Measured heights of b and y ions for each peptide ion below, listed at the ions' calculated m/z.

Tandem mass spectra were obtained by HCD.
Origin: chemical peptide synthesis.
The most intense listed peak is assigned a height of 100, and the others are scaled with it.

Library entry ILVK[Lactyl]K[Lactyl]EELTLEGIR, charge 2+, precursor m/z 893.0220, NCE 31
175.119 = 32 y1+, 227.175 = 100 b2+, 288.203 = 7 y2+, 326.244 = 10 b3+, 345.224 = 40 y3+, 401.245 = 21 y7++, 474.267 = 15 y4+, 526.360 = 13 b4+
530.288 = 16 y9++, 587.351 = 20 y5+, 656.392 = 3 b10++, 688.399 = 41 y6+, 726.476 = 9 b5+, 730.404 = 37 y11++, 749.424 = 1 b12++, 801.483 = 25 y7+
836.480 = 2 y13++, 855.519 = 3 b6+, 930.525 = 41 y8+, 984.561 = 8 b7+, 1059.568 = 97 y9+, 1097.645 = 1 b8+, 1198.693 = 2 b9+, 1259.684 = 83 y10+
1459.800 = 40 y11+, 1558.869 = 17 y12+, 1671.953 = 3 y13+

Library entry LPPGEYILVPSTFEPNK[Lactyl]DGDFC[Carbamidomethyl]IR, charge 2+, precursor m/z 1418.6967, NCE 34
175.119 = 100 y1+, 211.144 = 41 b2+, 494.261 = 34 b5+, 657.324 = 77 b6+, 770.408 = 81 b7+, 883.492 = 32 b8+, 982.561 = 35 b9+

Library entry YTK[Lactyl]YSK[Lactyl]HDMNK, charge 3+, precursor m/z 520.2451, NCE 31
147.113 = 100 y1+, 261.156 = 6 y2+, 265.118 = 19 b2+, 322.645 = 9 y5++, 392.196 = 14 y3+, 422.703 = 2 y6++, 465.234 = 7 b3+, 507.223 = 30 y4+
547.750 = 18 y8++, 584.269 = 2 b8++, 628.298 = 4 b4+, 644.282 = 21 y5+, 647.808 = 44 y9++, 698.332 = 29 y10++, 844.398 = 7 y6+, 931.430 = 5 y7+
1094.494 = 16 y8+, 1294.610 = 1 y9+

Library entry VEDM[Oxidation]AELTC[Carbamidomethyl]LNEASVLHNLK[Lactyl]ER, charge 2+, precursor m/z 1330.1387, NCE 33
175.119 = 42 y1+, 229.118 = 11 b2+, 304.162 = 22 y2+, 344.145 = 33 b3+, 491.181 = 15 b4+, 504.278 = 36 y3+, 562.218 = 17 b5+, 617.362 = 32 y4+
691.260 = 27 b6+, 731.405 = 87 y5+, 868.464 = 100 y6+, 981.548 = 87 y7+, 1080.616 = 32 y8+, 1167.648 = 64 y9+, 1238.685 = 75 y10+, 1367.728 = 39 y11+
1481.771 = 86 y12+, 1594.855 = 31 y13+

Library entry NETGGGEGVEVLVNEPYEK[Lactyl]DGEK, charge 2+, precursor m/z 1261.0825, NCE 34
147.113 = 15 y1+, 244.093 = 32 b2+, 333.177 = 17 y3+, 402.162 = 14 b4+, 448.204 = 24 y4+, 648.320 = 31 y5+, 702.269 = 7 b8+, 777.362 = 22 y6+
940.426 = 11 y7+, 1037.479 = 100 y8+, 1037.484 = 100 b19++, 1166.521 = 13 y9+, 1280.564 = 25 y10+, 1379.633 = 13 y11+, 1492.717 = 12 y12+

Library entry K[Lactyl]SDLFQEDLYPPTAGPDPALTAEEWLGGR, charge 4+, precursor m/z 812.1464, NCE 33
175.119 = 15 y1+, 232.140 = 11 y2+, 288.155 = 4 b2+, 289.162 = 65 y3+, 396.200 = 5 b6++, 402.246 = 41 y4+, 403.182 = 18 b3+, 460.722 = 4 b7++
516.266 = 21 b4+, 518.235 = 5 b8++, 588.325 = 64 y5+, 650.338 = 7 y12++, 663.335 = 22 b5+, 717.368 = 58 y6+, 784.889 = 4 y15++, 791.393 = 19 b6+
820.407 = 4 y16++, 846.410 = 85 y7+, 917.448 = 89 y8+, 919.458 = 22 y18++, 920.436 = 14 b7+, 967.984 = 100 y19++, 1018.495 = 89 y9+, 1035.463 = 55 b8+
1131.579 = 31 y10+, 1148.547 = 29 b9+, 1202.616 = 6 y11+, 1299.669 = 57 y12+, 1311.610 = 12 b10+, 1414.696 = 5 y13+, 1511.749 = 6 y14+, 1568.770 = 9 y15+
1639.807 = 4 y16+

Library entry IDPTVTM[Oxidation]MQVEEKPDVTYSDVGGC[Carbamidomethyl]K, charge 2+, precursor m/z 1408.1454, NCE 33
364.165 = 80 y3+, 421.186 = 100 y4+, 427.219 = 72 b4+, 627.335 = 64 b6+